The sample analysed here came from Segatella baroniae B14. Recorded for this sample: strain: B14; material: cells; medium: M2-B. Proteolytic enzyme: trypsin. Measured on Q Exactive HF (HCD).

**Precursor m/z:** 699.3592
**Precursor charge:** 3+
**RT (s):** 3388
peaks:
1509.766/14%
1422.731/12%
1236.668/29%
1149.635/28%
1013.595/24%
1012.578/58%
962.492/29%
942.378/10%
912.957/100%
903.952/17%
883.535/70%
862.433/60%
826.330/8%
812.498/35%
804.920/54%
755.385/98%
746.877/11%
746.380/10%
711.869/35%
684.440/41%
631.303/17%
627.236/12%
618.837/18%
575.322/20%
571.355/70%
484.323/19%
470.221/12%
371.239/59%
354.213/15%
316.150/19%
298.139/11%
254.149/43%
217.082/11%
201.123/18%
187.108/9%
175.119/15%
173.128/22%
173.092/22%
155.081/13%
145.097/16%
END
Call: ATVTDVSGESHEAQISLPVR, almost certain, 99%
Formula: C88H146N26O33
Theoretical neutral mass: 2095.0546 Da
Matched intensity: 94%
Bond coverage: 16 of 19
Observed mass: 2095.056 Da
Stretches of unproven order: A1-T2, G8-E9, P18-V19
Fragment ions:
145.097 → a2
155.081 → b2-H2O
173.092 → b2
173.128 → int TV-CO
175.119 → y1
187.108 → int VS
201.123 → int TV
217.082 → int TD
254.149 → b3-H2O
298.139 → int VTD-H2O
316.150 → int VTD
354.213 → y3-NH3
371.239 → y3
470.221 → b5-H2O
484.323 → y4
571.355 → y5
575.322 → y10^2+
618.837 → y11^2+
684.440 → y6
711.869 → y13^2+
746.380 → y14-H2O^2+
746.877 → y14-NH3^2+
755.385 → y14^2+
804.920 → y15^2+
812.498 → y7
862.433 → y16^2+
883.535 → y8
903.952 → y17-H2O^2+
912.957 → y17^2+
962.492 → y18^2+
1012.578 → y9
1149.635 → y10
1236.668 → y11
1422.731 → y13
1509.766 → y14